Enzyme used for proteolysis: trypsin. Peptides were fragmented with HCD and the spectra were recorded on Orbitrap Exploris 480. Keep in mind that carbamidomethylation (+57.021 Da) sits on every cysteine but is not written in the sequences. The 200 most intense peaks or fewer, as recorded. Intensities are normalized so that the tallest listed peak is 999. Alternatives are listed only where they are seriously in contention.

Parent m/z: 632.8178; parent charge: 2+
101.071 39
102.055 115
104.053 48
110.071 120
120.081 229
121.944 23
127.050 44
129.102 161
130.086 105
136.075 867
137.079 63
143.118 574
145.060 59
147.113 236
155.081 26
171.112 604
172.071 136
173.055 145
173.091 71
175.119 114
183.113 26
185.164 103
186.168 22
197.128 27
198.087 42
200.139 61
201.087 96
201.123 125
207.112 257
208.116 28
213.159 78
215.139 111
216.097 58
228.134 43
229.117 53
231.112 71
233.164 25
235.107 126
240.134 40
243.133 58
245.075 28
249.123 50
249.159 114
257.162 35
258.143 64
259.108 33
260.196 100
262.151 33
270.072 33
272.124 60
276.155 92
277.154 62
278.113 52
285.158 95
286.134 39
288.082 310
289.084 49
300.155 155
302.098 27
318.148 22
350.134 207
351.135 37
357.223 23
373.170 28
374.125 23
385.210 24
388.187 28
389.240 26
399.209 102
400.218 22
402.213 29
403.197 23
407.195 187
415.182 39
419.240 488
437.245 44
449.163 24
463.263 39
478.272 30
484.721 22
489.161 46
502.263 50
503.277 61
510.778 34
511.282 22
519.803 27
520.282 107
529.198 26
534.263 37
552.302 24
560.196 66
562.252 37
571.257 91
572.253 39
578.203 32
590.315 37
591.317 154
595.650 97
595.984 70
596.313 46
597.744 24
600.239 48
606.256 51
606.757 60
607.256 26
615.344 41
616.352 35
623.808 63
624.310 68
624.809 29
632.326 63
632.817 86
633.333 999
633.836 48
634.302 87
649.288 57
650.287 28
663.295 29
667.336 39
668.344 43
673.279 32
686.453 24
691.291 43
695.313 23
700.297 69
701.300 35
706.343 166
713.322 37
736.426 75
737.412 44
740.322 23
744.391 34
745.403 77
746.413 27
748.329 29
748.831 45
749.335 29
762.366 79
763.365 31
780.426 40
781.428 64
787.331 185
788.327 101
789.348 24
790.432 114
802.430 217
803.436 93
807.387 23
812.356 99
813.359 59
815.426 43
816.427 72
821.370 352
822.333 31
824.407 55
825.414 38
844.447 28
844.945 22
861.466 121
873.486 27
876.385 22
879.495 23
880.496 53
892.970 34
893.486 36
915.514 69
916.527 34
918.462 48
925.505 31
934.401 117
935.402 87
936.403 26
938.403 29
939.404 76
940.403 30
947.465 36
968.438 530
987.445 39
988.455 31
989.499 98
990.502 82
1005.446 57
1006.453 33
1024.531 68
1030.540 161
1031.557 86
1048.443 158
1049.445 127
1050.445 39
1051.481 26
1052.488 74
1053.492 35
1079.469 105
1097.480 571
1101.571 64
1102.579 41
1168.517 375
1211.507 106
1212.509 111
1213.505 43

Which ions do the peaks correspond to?
y1 +K 147.113
y2 +E 276.155
y3 +I 389.240
y4 +N 503.277
y6 +IE 745.403
y7 +G 802.430
y8 +L 915.514
y9 +D 1030.540
y10 +A 1101.571
b2 +YA 235.107
b3 +D 350.134
b7 762.366
b9 +NI 989.499
y1-H2O 129.102
y1-NH3 130.086
y2-H2O 258.143
a2 207.112
prec-NH3²⁺ 624.310
internal ADL 300.155
imm. E 102.055
imm. Y 136.075
imm. Y isotope 137.079
a2 isotope 208.116
b3 isotope 351.135
prec-NH3²⁺ isotope 624.809
y6 isotope 746.413
b7 isotope 763.365
y7 isotope 803.436
b9 isotope 990.502
y10 isotope 1102.579

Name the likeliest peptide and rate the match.
YADLGIENIEK - 0.90
Looks chimeric with: DGDIGNIYNFSEGDHSR, 3+, precursor 632.61. Ions: b2 173.055, y1 175.119, y2 262.151, b3 288.082, y3 399.209, y5 571.257, y6 700.297, y7 787.331, y8 934.401, y9 1048.443, y10 1211.507